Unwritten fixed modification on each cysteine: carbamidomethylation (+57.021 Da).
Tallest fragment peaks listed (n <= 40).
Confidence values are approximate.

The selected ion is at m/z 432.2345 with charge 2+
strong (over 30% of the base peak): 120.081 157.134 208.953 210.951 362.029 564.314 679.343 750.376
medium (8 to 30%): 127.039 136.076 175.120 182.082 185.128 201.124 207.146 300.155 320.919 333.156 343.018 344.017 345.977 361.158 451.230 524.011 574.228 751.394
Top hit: LADLFER
Match confidence: high
Also possible: none found
Modifications: none
Chemical formula: C39H62N10O12
Calculated monoisotopic mass: 862.4549 Da
Explained intensity: 57%
Bonds covered: 5 of 6
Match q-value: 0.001
From protein: Aldehyde dehydrogenase (AO090023000467, Q2UHF6)
Protein positions: 88-94
Neutral mass: 862.454 Da
Marked peaks: 120.081 immonium F, 157.134 a2, 175.120 y1, 185.128 b2, 300.155 b3, 451.230 y3, 564.314 y4, 679.343 y5, 750.376 y6

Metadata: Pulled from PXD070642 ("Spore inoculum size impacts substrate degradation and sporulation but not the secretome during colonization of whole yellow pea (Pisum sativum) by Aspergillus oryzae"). The study's record names Lathyrus oleraceus and Aspergillus oryzae RIB40. Aqueous extracts of colonized peas; SDC lysis, TCEP/CAA reduction-alkylation, Lys-C/trypsin digestion, C18 cleanup; nanoLC C18 85 min gradient, Orbitrap Exploris 480 DDA HCD, technical triplicates. Experimental condition: material: aqueous extract of colonized pea; time: 7 days; medium: whole yellow pea (solid-state fermentation). The enzyme used for digestion was trypsin. Spectrometer: Orbitrap Exploris 480.